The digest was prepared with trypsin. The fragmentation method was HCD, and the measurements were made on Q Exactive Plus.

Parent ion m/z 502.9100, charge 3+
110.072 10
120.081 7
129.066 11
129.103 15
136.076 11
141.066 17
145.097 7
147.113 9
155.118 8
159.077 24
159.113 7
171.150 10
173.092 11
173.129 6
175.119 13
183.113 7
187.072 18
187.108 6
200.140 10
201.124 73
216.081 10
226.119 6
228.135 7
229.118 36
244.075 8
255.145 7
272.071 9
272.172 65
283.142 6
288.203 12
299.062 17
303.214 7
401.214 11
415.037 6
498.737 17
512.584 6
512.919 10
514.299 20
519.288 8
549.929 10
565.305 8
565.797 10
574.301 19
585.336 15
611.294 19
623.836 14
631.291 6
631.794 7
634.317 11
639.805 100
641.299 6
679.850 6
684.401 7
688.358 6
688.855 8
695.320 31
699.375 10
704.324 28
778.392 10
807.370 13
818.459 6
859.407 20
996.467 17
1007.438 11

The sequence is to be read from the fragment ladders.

For precursor m/z 502.9100 and charge 3+: neutral mass 1505.708 Da.

y fragments, read from the C-terminus, starting with one water and one proton (19.018):
y1 175.119: +156.101 = R
y2 272.172: +97.053 = P
y3 401.214: +129.042 = E
y4 514.299: +113.085 = L/I
y5 585.336: +71.037 = A
y6 699.375: +114.039 = N
y7 859.407: +160.032 = C(+57.02)
y8 996.467: +137.060 = H
Delta (MH+ - last y): 510.25 = a stretch that the mass alone does not identify

That gives <gap 510.25>HC[+57.0215]NALEPR; these steps do not settle the rest. I and L are not distinguished.

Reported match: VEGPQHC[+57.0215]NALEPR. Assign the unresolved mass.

- VEGPQ: calculated 510.244, observed 510.25
Its calculated mass is 1505.705 Da, and the precursor gives 1505.708.

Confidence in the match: confident
Fragment assignments: 110.07: imm(H), 159.08: int(EG-CO), 175.12: y1, 187.07: int(EG), 201.12: a2, 226.12: int(PQ), 229.12: b2, 255.15: y2-NH3, 272.17: y2, 283.14: int(GPQ), 401.21: y3, 498.74: y8^2, 514.30: y4, 585.34: y5, 611.29: y10^2, 639.81: y11^2, 695.32: y12-H2O^2, 699.38: y6, 704.32: y12^2, 859.41: y7, 996.47: y8